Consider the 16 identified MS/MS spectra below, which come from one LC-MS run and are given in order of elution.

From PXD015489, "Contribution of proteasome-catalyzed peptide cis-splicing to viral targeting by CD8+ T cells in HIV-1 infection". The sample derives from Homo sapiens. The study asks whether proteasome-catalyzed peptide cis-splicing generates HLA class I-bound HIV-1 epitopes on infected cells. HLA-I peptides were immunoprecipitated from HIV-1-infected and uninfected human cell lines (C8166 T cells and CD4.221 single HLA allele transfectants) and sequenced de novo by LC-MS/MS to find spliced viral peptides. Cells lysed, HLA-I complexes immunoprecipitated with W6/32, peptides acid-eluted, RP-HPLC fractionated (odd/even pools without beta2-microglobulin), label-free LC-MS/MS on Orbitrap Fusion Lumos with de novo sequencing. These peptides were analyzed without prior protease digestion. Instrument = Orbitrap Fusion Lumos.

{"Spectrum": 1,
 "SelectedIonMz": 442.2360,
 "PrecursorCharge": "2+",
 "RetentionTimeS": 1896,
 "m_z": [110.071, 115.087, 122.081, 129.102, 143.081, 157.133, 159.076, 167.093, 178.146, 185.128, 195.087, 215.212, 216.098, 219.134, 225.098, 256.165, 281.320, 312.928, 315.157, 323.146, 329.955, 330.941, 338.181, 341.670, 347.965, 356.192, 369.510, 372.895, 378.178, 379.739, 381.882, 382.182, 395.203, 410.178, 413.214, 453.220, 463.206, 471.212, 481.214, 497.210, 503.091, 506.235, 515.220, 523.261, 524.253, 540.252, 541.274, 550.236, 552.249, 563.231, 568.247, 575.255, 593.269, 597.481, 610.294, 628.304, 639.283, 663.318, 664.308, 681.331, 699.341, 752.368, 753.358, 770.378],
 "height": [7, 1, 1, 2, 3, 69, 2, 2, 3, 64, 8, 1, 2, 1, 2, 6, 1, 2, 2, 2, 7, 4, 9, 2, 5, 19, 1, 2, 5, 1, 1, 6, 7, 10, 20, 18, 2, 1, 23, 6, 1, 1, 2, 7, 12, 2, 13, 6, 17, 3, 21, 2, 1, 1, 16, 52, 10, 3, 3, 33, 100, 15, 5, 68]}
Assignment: LAASQGHSL (confidence 0.99)
Source protein: DAP3-binding cell death enhancer 1 (DELE1, Q14154) | Protein's organism: Homo sapiens
Assigned peaks: 699.341 y7, 157.133 a2, 770.378 y8, 185.128 b2, 628.304 y6, 681.331 y7-H2O, 413.214 y4, 356.192 y3, 610.294 y6-H2O, 752.368 b8, 541.274 y5, 410.178 internal SQGH, 338.181 y3-H2O, 195.087 internal GH, 395.203 y4-H2O, 523.261 y5-H2O, 110.071 immonium H, 256.165 b3, 753.358 y8-NH3, 143.081 internal AA, 159.076 internal AS, 225.098 internal HS, 323.146 internal QGH, 167.093 internal GH-CO, 216.098 internal SQ, 219.134 y2, 115.087 internal AA-CO

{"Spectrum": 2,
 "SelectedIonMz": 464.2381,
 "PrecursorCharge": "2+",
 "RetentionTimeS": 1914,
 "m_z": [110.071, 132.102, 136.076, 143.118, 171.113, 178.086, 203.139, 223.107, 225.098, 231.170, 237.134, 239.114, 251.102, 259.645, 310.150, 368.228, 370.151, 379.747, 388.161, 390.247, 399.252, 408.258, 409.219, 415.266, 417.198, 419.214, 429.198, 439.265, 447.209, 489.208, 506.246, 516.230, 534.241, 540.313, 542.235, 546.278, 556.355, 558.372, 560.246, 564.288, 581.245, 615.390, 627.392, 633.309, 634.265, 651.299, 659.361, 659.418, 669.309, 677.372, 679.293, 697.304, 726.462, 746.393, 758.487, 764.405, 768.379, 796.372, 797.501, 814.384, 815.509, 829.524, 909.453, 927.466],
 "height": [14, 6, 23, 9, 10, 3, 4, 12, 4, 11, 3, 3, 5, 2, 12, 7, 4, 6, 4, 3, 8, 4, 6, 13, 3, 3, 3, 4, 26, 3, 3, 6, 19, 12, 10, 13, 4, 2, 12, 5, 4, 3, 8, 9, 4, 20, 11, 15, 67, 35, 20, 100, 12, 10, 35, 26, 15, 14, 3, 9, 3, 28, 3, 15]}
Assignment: YSHTAHVL (confidence 0.99)
Source protein: tRNA wybutosine-synthesizing protein 4 (LCMT2, O60294) | Protein's organism: Homo sapiens
Assigned peaks: 697.304 b6, 669.309 a6, 677.372 y6, 447.209 internal HTAH, 764.405 y7, 136.076 immonium Y, 679.293 b6-H2O, 927.466 prec, 768.379 a7, 796.372 b7, 110.071 immonium H, 310.150 internal HTA, 560.246 b5, 540.313 y5, 223.107 a2, 659.361 y6-H2O, 231.170 y2, 542.235 b5-H2O, 746.393 y7-H2O, 368.228 y3, 409.219 internal TAHV, 132.102 y1, 251.102 b2, 225.098 internal SH, 439.265 y4, 388.161 b3, 370.151 b3-H2O, 489.208 b4, 237.134 internal HV, 239.114 internal HT

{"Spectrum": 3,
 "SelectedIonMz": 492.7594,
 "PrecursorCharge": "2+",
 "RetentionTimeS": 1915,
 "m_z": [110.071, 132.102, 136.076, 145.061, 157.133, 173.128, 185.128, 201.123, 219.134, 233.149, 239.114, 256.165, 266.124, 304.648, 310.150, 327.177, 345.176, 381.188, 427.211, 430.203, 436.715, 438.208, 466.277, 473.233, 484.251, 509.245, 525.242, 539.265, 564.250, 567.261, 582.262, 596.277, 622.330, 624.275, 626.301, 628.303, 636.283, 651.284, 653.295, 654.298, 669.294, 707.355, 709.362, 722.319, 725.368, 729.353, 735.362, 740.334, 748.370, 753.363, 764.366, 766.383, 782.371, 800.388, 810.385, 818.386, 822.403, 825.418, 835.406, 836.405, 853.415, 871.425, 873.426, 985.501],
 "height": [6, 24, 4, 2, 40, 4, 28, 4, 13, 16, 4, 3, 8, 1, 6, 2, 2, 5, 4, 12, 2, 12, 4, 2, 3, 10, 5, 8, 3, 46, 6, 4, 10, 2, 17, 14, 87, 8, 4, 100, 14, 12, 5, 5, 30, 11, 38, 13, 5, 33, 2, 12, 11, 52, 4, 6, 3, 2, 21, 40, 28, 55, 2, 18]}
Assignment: LAATHQSGSL (confidence 0.99)
Source protein: Heme A synthase COX15 (COX15, Q7KZN9) | Protein's organism: Homo sapiens
Assigned peaks: 871.425 y9, 800.388 y8, 157.133 a2, 185.128 b2, 853.415 b9, 132.102 y1, 835.406 b9-H2O, 628.303 y6, 219.134 y2, 766.383 b8, 438.208 internal ATHQ, 782.371 y8-H2O, 729.353 y7, 622.330 b6, 266.124 internal HQ, 110.071 immonium H, 310.150 internal ATH, 748.370 b8-H2O, 709.362 b7, 381.188 internal AATH, 201.123 y2-H2O, 239.114 internal TH, 427.211 b9++, 256.165 b3, 345.176 y4-H2O, 145.061 internal SG, 825.418 a9, 473.233 y5-H2O

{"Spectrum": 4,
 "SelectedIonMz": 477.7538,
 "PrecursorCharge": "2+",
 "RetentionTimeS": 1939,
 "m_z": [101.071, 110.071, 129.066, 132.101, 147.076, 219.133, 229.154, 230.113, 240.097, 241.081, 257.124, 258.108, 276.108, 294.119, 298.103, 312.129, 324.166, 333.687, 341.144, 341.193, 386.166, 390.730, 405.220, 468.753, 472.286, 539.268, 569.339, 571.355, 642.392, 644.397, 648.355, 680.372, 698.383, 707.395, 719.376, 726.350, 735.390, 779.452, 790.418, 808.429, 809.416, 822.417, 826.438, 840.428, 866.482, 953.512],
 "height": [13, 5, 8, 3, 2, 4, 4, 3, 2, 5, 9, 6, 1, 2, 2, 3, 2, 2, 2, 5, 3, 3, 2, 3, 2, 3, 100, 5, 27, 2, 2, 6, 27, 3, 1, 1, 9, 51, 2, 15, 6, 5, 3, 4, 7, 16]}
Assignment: GAQEPSRPL (confidence 0.99)
Source protein: Tumor necrosis factor alpha-induced protein 2 (TNFAIP2, Q03169) | Protein's organism: Homo sapiens
Assigned peaks: 569.339 y5, 698.383 y6, 808.429 y7-H2O, 101.071 a2, 257.124 b3, 129.066 b2, 680.372 y6-H2O, 258.108 internal QE, 809.416 y7-NH3, 341.193 internal PSR, 229.154 y2, 826.438 y7, 386.166 b4, 132.101 y1, 230.113 internal QE-CO, 472.286 y4, 240.097 b3-NH3, 726.350 b7
Further peaks fit a co-eluting peptide: SSHARPVSL (2+), giving 219.133 y2, 312.129 b3, 539.268 b5, 571.355 y5, 642.392 y6, 735.390 b7, 779.452 y7, 822.417 b8, 866.482 y8

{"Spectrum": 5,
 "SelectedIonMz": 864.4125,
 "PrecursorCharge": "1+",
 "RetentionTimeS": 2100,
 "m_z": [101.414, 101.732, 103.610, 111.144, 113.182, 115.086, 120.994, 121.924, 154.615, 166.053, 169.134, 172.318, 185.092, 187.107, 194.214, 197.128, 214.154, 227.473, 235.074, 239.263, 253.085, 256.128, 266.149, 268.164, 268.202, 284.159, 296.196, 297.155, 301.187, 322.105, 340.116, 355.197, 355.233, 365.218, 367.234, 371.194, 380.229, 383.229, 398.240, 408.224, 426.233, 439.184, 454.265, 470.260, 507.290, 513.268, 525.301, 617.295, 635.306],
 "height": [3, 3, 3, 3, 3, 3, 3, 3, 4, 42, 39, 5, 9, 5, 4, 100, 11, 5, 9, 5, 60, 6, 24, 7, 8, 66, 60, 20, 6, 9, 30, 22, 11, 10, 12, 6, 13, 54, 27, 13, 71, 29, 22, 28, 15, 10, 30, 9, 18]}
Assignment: AASPVVSSM(ox) (confidence 0.99)
Source protein: Protein SON (SON, P18583) | Protein's organism: Homo sapiens
Assigned peaks: 426.233 b5, 284.159 internal SPV, 296.196 internal PVV, 253.085 y2, 383.229 internal SPVV, 166.053 y1, 525.301 b6, 340.116 y3, 439.184 y4, 470.260 internal PVVSS, 398.240 a5, 266.149 internal SPV-H2O, 355.197 internal ASPV, 635.306 y6, 507.290 b6-H2O, 408.224 b5-H2O, 617.295 y6-H2O, 235.074 y2-H2O, 322.105 y3-H2O, 256.128 internal ASP, 115.086 a2

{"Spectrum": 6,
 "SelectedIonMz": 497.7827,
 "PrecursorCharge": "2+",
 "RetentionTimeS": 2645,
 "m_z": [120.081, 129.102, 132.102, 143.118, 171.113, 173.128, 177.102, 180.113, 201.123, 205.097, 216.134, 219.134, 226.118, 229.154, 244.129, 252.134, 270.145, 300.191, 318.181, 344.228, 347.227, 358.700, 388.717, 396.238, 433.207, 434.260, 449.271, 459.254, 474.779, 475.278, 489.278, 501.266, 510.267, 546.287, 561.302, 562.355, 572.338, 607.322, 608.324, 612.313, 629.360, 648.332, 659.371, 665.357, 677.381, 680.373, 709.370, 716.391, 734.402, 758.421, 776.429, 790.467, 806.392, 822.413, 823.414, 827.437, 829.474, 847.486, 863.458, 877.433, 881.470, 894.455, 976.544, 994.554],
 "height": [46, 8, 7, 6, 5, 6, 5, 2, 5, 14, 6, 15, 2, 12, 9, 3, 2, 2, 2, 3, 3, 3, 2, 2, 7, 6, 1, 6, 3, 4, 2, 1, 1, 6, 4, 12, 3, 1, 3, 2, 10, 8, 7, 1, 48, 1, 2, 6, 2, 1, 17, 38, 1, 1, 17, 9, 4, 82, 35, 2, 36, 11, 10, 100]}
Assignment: FGIDKSKSI (confidence 0.99)
Source protein: Cytoplasmic dynein 2 light intermediate chain 1 (DYNC2LI1, Q8TCX1) | Protein's organism: Homo sapiens
Assigned peaks: 994.554 prec, 847.486 y8, 677.381 y6, 120.081 immonium F, 790.467 y7, 863.458 b8, 776.429 b7, 219.134 y2, 205.097 b2, 562.355 y5, 244.129 internal DK, 648.332 b6, 433.207 b4, 659.371 y6-H2O, 132.102 y1, 143.118 internal GI-CO, 216.134 internal KS, 434.260 y4, 459.254 internal DKSK, 171.113 internal GI, 177.102 a2, 201.123 y2-H2O, 829.474 y8-H2O, 561.302 b5, 347.227 y3, 344.228 internal KSK, 318.181 b3, 388.717 b7++, 758.421 b7-H2O

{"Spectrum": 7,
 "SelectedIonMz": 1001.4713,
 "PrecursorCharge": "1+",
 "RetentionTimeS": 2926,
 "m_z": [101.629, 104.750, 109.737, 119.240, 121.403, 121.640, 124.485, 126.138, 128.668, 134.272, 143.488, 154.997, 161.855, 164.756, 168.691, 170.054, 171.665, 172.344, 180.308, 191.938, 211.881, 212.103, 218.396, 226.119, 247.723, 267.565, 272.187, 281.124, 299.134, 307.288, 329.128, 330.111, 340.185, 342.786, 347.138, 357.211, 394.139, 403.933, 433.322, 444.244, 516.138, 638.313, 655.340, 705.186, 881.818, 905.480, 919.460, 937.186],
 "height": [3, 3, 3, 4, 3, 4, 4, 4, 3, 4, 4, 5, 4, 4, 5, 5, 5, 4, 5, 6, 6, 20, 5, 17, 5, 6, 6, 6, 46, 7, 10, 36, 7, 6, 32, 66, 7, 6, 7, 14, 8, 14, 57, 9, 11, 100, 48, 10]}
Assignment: QAM(ox)PNSPQL (confidence 0.90)
Source protein: Zinc finger protein 609 (ZNF609, O15014) | Protein's organism: Homo sapiens
Assigned peaks: 357.211 y3, 655.340 y6, 299.134 internal PNS, 347.138 b3, 638.313 y6-NH3, 444.244 y4, 281.124 internal PNS-H2O

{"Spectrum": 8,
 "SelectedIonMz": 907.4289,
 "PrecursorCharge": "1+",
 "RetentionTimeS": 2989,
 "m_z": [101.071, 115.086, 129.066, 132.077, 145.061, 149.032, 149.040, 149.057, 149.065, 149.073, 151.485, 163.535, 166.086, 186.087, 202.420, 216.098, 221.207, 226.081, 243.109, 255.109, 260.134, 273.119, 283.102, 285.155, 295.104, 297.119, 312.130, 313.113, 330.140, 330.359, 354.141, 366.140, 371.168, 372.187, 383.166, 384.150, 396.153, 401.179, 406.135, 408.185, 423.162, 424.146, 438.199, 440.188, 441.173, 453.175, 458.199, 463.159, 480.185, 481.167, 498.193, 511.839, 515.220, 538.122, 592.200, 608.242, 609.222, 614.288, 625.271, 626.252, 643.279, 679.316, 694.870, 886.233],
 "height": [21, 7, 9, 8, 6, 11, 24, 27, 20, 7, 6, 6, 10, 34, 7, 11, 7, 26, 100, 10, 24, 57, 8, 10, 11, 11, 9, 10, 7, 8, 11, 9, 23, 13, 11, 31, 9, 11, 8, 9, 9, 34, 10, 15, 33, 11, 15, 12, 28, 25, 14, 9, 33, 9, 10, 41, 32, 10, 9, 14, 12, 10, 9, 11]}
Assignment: GANQSGQVF (confidence 0.99)
Source protein: Calponin-2 (CNN2, Q99439) | Protein's organism: Homo sapiens
Assigned peaks: 243.109 b3, 273.119 internal QSG, 441.173 b5-NH3, 515.220 b6, 371.168 b4, 101.071 a2, 458.199 b5, 440.188 b5-H2O, 498.193 b6-NH3, 626.252 b7-NH3, 372.187 internal SGQV, 643.279 b7, 354.141 b4-NH3, 401.179 internal ANQS, 285.155 internal GQV, 166.086 y1, 255.109 internal QSG-H2O, 625.271 b7-H2O, 312.130 internal NQS-H2O, 129.066 b2, 330.140 internal NQS

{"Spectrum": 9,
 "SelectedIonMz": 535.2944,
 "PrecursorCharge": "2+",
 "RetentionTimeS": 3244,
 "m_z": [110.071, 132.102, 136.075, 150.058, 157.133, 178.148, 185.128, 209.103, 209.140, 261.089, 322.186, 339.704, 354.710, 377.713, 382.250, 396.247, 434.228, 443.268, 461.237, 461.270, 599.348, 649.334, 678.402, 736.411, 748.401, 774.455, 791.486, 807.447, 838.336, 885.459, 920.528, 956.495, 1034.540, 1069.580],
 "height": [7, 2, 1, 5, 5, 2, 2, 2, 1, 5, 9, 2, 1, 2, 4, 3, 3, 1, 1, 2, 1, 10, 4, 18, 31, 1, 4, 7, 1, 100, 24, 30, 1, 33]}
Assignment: LAHVRTLEM (confidence 0.99)
Source protein: E3 ubiquitin-protein ligase LRSAM1 (LRSAM1, Q6UWE0) | Protein's organism: Homo sapiens
Assigned peaks: 885.459 y7, 1069.580 prec, 748.401 y6, 956.495 y8, 920.528 b8, 649.334 y5, 322.186 b3, 110.071 immonium H, 261.089 y2-H2O, 150.058 y1, 157.133 a2, 791.486 b7, 678.402 b6, 396.247 b7++, 434.228 y7-H2O++, 209.103 internal AH, 185.128 b2, 339.704 b6++, 774.455 b7-NH3

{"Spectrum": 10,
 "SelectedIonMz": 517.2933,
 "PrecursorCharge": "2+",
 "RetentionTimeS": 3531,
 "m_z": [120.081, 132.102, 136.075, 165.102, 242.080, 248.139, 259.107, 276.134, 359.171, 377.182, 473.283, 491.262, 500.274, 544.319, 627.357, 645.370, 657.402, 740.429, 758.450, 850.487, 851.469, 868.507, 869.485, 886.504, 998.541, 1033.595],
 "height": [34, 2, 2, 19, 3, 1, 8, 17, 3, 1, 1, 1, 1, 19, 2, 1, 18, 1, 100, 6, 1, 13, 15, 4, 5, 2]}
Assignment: FQTIARNAL (confidence 0.99)
Source protein: Ras-related protein Rab-7a (RAB7A, P51149) | Protein's organism: Homo sapiens
Assigned peaks: 758.450 y7, 120.081 immonium F, 544.319 y5, 657.402 y6, 276.134 b2, 869.485 y8-NH3, 259.107 b2-NH3, 886.504 y8, 359.171 b3-H2O, 132.102 y1, 377.182 b3, 473.283 y4, 248.139 a2

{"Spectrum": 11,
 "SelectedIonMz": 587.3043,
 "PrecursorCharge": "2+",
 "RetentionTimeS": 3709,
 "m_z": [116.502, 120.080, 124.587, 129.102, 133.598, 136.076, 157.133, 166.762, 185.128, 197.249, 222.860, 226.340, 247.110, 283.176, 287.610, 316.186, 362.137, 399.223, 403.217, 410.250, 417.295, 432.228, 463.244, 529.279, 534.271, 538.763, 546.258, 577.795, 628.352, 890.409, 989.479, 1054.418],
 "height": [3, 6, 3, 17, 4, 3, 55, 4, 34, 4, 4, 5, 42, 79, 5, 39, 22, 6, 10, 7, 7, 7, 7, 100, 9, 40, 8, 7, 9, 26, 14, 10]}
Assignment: AIVDM(ox)VPGKPM (confidence 0.99)
Assigned peaks: 529.279 y5, 283.176 internal PGK, 157.133 a2, 247.110 y2, 185.128 b2, 890.409 y8, 362.137 internal VDM(ox), 989.479 y9, 628.352 y6, 546.258 b5, 432.228 y4, 399.223 b4

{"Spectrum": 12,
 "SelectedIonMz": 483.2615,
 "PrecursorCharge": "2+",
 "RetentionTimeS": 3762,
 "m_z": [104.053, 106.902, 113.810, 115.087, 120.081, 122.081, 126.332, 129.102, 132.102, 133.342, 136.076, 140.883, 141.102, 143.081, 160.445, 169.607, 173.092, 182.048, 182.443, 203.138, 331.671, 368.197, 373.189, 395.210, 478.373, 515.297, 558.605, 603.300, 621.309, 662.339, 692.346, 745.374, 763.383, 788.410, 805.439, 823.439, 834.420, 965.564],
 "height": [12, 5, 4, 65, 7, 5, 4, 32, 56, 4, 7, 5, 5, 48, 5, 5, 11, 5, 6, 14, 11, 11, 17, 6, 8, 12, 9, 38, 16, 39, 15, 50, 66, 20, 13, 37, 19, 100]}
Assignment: AAMKLM(ox)TAL (confidence 0.95) / AAM(ox)KLMTAL (confidence 0.05)
Assigned peaks (top candidate): 763.383 b7, 115.087 a2, 132.102 y1, 745.374 b7-H2O, 143.081 b2, 662.339 b6, 823.439 y7, 834.420 b8, 373.189 b7-H2O++, 203.138 y2, 805.439 y7-H2O, 104.053 immonium M, 515.297 b5, 331.671 b6++, 173.092 internal TA

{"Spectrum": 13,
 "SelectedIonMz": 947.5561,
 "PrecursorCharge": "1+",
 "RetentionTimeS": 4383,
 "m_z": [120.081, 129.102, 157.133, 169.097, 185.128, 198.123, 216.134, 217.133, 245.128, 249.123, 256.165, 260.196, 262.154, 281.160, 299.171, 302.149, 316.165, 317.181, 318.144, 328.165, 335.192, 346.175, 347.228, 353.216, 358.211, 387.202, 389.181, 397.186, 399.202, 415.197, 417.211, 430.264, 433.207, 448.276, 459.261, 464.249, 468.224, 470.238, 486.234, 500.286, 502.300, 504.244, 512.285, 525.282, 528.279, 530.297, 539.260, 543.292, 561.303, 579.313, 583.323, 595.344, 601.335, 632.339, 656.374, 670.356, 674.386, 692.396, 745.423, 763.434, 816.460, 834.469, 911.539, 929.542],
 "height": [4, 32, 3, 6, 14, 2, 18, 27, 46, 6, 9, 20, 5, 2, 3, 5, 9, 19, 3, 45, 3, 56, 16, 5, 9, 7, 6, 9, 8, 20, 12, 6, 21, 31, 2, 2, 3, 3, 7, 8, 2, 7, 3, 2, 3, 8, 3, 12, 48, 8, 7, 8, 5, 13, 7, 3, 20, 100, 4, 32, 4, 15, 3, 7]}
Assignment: IAAPFTSKL (confidence 0.99)
Source protein: Endoplasmic reticulum transmembrane helix translocase (ATP13A1, Q9HD20) | Protein's organism: Homo sapiens
Assigned peaks: 692.396 y6, 346.175 internal PFT, 561.303 internal PFTSK, 328.165 internal PFT-H2O, 763.434 y7, 448.276 y4, 433.207 internal PFTS, 674.386 y6-H2O, 260.196 y2, 317.181 internal TSK, 347.228 y3, 834.469 y8, 185.128 b2, 417.211 internal APFT, 256.165 b3, 316.165 internal APF, 595.344 y5, 500.286 b5, 387.202 internal AAPF, 929.542 prec-H2O, 583.323 b6-H2O, 430.264 y4-H2O, 601.335 b6, 353.216 b4, 745.423 y7-H2O, 816.460 b8, 120.081 immonium F, 157.133 a2, 299.171 internal TSK-H2O, 670.356 b7-H2O, 464.249 internal FTSK

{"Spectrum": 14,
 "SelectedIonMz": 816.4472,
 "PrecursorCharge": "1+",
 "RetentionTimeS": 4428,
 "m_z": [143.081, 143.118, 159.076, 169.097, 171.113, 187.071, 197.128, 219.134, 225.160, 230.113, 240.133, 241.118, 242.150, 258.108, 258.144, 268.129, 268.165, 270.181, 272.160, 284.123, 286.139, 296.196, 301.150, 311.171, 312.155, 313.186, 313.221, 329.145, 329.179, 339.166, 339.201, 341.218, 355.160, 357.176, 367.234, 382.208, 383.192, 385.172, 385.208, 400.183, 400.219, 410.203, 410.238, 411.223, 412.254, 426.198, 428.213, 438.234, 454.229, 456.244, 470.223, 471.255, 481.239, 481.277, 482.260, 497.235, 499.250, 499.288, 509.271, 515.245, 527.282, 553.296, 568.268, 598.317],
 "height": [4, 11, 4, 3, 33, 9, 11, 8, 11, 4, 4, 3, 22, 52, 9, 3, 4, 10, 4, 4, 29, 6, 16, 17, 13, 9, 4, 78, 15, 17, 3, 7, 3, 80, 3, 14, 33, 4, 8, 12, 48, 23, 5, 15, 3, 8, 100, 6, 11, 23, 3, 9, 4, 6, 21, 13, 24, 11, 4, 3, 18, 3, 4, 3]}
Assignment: VAADAVASL (confidence 0.99)
Source protein: Hematopoietic cell signal transducer (HCST, Q9UBK5) | Protein's organism: Homo sapiens
Assigned peaks: 428.213 b5, 357.176 b4, 329.145 internal AADA, 258.108 internal AAD, 400.219 a5, 171.113 b2, 286.139 internal DAV, 410.203 b5-H2O, 242.150 b3, 527.282 b6, 339.166 b4-H2O, 329.179 a4, 499.288 a6, 143.118 a2, 258.144 internal VAS, 219.134 y2, 272.160 y3-H2O, 240.133 internal VAS-H2O, 509.271 b6-H2O, 598.317 b7

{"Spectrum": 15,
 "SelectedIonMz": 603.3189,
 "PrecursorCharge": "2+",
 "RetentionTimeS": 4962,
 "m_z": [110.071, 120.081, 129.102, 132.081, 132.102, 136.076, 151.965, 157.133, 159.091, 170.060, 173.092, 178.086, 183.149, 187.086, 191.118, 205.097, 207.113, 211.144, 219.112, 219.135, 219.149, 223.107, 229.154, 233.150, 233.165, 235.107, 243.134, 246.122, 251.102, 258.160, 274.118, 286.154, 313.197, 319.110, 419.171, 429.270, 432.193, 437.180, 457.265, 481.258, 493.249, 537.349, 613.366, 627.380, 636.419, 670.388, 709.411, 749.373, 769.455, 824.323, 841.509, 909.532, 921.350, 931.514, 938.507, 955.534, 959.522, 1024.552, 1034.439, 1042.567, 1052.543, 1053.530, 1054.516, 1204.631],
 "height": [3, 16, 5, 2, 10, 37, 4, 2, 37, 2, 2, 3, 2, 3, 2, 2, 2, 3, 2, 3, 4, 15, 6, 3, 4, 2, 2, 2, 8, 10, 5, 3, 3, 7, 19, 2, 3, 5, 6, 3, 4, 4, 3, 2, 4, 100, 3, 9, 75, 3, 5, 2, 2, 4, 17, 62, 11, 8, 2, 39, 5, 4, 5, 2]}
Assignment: YSWVGRPLLD (confidence 0.99)
Source protein: Origin recognition complex subunit 1 (ORC1, Q13415) | Protein's organism: Homo sapiens
Assigned peaks: 670.388 y6, 769.455 y7, 955.534 y8, 1042.567 y9, 159.091 immonium W, 136.076 immonium Y, 419.171 b3-H2O, 938.507 y8-NH3, 223.107 a2, 258.160 internal WV-CO, 749.373 b6, 251.102 b2, 1024.552 y9-H2O, 457.265 y4, 274.118 internal SW, 437.180 b3, 613.366 y5, 211.144 internal PL, 286.154 internal WV, 313.197 internal VGR, 246.122 internal SW-CO, 183.149 internal PL-CO

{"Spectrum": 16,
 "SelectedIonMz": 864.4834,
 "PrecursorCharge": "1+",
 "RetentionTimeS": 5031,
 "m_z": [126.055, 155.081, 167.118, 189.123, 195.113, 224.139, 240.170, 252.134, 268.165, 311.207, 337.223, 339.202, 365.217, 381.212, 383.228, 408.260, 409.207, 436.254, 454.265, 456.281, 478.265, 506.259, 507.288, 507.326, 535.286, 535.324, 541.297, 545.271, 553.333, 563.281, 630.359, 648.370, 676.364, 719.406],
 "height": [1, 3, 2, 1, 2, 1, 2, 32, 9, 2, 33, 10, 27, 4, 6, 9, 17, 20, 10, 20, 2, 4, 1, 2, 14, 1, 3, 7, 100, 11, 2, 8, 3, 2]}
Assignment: (pyro)-QSLPPGLAV (confidence 0.99)
Source protein: Large ribosomal subunit protein eL38 (RPL38, P63173) | Protein's organism: Homo sapiens
Assigned peaks: 553.333 y6, 252.134 internal PPG, 365.217 internal LPPG, 436.254 internal PPGLA, 456.281 y5, 409.207 b4, 535.286 a6, 563.281 b6, 339.202 internal PGLA, 268.165 internal PGL, 648.370 a7, 545.271 b6-H2O, 506.259 b5, 381.212 a4, 155.081 internal PG, 676.364 b7, 478.265 a5, 195.113 internal PP, 167.118 internal PP-CO, 189.123 y2